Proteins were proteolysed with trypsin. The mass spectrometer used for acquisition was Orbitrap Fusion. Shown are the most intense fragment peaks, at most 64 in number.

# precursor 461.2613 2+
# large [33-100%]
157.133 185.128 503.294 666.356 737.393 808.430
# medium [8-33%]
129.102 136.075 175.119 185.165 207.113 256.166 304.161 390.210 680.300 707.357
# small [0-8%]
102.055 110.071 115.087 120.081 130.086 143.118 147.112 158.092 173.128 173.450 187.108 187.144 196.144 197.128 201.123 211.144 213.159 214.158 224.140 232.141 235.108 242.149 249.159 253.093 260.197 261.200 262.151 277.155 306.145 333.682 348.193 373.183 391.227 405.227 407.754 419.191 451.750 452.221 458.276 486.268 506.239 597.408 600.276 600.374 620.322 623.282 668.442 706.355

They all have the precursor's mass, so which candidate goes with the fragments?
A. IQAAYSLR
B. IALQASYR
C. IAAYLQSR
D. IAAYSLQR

Choose C, IAAYLQSR.

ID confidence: confident
Explained peaks: 175.12 y1, 262.15 y2, 390.21 y3, 503.29 y4, 666.36 y5, 333.68 y5^2, 737.39 y6, 808.43 y7, 185.13 b2, 256.17 b3, 158.09 y1-17, 373.18 y3-17, 486.27 y4-17, 157.13 a2, 207.11 int(AY-28), 235.11 int(AY), 242.15 int(LQ), 249.16 int(YL-28), 277.16 int(YL), 306.15 int(AAY), 348.19 int(AYL), 136.08 immonium Y